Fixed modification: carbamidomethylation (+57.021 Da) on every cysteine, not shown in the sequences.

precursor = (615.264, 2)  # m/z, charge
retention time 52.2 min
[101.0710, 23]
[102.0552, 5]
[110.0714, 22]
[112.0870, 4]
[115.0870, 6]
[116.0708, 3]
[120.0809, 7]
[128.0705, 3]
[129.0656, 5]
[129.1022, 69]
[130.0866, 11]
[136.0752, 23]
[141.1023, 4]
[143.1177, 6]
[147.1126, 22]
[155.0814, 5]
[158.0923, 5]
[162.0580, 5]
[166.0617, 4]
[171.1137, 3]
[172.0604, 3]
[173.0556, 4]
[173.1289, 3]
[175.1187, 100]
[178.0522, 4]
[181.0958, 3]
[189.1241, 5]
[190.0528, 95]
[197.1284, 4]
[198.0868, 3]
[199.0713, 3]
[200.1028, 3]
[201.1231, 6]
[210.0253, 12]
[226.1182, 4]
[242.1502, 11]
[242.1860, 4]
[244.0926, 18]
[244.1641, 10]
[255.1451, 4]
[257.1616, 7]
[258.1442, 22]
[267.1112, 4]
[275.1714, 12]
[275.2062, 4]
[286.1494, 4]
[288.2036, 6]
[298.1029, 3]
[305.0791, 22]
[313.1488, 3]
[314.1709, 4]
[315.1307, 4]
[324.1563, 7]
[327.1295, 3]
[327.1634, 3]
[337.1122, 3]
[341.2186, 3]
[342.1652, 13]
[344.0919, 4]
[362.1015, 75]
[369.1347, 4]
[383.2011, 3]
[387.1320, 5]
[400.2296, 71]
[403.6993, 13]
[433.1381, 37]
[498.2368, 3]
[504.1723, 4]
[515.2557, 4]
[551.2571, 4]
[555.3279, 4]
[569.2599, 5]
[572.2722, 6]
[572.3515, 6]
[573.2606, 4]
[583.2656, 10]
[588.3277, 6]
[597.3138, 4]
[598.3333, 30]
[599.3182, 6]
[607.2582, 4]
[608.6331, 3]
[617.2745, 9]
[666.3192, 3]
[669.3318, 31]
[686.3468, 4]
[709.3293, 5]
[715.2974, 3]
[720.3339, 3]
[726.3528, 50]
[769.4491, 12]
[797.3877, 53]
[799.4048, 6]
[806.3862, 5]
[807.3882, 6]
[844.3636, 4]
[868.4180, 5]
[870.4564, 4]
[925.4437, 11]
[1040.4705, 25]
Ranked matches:
- [+42.0106]-M[+15.9949]DGAAGPGDGPAR, probability 99%
Modified residues: acetylation on the N-terminus and oxidation on M1
Elemental formula: C48H76N16O20S
Intensity explained: 57%
From protein: Echinoderm microtubule-associated protein-like 3 (EML3, Q32P44)
Protein positions: 1-13
Measured neutral mass: 1228.513 Da
Interpreted peaks: 175.1187 -> y1; 400.2296 -> y4; 515.2557 -> y5; 572.2722 -> y6; 669.3318 -> y7; 726.3528 -> y8; 797.3877 -> y9; 868.4180 -> y10; 925.4437 -> y11; 1040.4705 -> y12; 190.0528 -> b1; 305.0791 -> b2; 362.1015 -> b3; 433.1381 -> b4; 504.1723 -> b5; 158.0923 -> y1-NH3; 383.2011 -> y4-NH3; 709.3293 -> y8-NH3; 298.1029 -> b3-CH4SO; 344.0919 -> b3-H2O; 162.0580 -> a1; 583.2656 -> parent-CH4SO++; 101.0710 -> int(GA-CO); 129.0656 -> int(GA); 155.0814 -> int(GP); 173.0556 -> int(DG); 200.1028 -> int(GAA); 226.1182 -> int(AGP); 244.0926 -> int(DGA); 315.1307 -> int(DGAA); 327.1295 -> int(GPGD); 112.0870 -> immonium R-NH3

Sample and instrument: organism=Homo sapiens. The sample: strain: primary erythroid progenitor (CFU-E) cells; material: whole cell lysate; clinical group: healthy donor; treatment: unstimulated, growth factor deprived; method: label-free LC-MS/MS, Q Exactive. Proteins were digested with trypsin. Ion dissociation was performed by HCD.